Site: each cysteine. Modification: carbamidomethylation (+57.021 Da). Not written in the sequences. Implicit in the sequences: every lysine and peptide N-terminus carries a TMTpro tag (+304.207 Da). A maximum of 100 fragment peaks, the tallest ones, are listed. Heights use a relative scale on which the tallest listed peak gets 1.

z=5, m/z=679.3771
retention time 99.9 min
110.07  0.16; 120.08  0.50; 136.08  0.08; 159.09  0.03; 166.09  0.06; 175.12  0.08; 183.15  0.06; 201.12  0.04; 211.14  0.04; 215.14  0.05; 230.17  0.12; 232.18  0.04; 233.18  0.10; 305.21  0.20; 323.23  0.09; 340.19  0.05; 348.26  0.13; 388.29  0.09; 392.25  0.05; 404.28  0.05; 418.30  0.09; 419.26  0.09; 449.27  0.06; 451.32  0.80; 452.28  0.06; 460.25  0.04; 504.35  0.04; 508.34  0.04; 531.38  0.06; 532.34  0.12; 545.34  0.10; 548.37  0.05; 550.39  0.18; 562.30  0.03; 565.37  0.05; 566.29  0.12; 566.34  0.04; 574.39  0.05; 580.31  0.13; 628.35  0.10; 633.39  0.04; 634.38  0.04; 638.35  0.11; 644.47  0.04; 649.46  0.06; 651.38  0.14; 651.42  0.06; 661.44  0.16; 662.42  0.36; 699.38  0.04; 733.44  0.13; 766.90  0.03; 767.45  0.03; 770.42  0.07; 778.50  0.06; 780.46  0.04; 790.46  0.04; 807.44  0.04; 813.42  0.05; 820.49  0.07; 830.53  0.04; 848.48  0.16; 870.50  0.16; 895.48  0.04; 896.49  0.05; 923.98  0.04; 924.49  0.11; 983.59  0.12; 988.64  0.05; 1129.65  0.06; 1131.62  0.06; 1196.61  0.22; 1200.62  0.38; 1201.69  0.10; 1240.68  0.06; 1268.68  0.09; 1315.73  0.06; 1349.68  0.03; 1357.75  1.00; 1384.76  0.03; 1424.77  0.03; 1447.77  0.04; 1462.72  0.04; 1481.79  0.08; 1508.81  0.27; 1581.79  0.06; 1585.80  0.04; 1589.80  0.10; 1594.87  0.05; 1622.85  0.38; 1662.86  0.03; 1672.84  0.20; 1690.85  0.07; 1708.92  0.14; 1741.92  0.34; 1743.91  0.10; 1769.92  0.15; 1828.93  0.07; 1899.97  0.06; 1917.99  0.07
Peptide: DTLVHLFAGGCGGTVGAILTCPLEVVK - 99%
Modified residues: only the fixed ones | Calculated mass: 3391.8493 Da | Mass error: -0.1 ppm | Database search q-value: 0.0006 | Order taken from the database: D1-L3, F7-A8, C11-G12, V15-G16, I18-C21, P22-L23
Ions assigned: H immonium = 110.07; F immonium = 120.08; intact tag = 305.21; internal-PLE = 340.19; a1 = 392.25; y1 = 451.32; y2 = 550.39; b3 = 634.38; y3 = 649.46; b4 = 733.44; b12++ = 766.90; y4 = 778.50; b5 = 870.50; b16++ = 923.98; b6 = 983.59; y6 = 988.64; precursor+++ = 1131.62; b8 = 1201.69; b10 = 1315.73; b13 = 1589.80; a14 = 1662.86; b14-H2O = 1672.84; b14 = 1690.85; b16-H2O = 1828.93; b17-H2O = 1899.97; b17 = 1917.99

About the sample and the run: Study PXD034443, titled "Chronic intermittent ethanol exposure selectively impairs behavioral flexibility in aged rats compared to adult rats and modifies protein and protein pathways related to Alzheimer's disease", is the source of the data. The sample under study is from Rattus norvegicus. Sample details: material: hippocampus; time: aged (70 weeks old at start); tmt mix: ethanol gavage and water gavage rats; fraction: 5. Enzymatic digestion was performed using trypsin. Instrument = Q Exactive HF.